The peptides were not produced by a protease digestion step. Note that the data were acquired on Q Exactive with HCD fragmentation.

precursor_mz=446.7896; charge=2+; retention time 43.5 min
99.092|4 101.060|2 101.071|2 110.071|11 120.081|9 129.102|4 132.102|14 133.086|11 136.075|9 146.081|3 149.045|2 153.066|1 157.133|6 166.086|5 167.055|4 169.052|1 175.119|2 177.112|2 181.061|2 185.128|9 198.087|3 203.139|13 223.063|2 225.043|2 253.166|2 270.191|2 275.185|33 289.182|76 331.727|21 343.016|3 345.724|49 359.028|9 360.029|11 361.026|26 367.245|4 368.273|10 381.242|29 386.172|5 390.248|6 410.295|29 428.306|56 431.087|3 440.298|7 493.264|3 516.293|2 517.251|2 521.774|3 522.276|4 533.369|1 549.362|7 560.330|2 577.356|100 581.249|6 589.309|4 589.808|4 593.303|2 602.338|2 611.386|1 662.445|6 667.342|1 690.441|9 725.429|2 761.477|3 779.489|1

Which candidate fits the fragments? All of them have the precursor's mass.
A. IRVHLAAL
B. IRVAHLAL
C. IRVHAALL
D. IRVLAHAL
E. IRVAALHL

Option B: IRVAHLAL.

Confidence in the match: very high
Peak labels: {"110.071": "immonium H", "132.102": "y1", "185.128": "y2-H2O", "203.139": "y2", "253.166": "b2-NH3", "270.191": "b2", "289.182": "b5²⁺", "345.724": "b6²⁺", "381.242": "b7²⁺", "390.248": "y7²⁺", "440.298": "b4", "549.362": "a5", "560.330": "b5-NH3", "577.356": "b5", "662.445": "a6", "690.441": "b6", "761.477": "b7", "779.489": "y7"}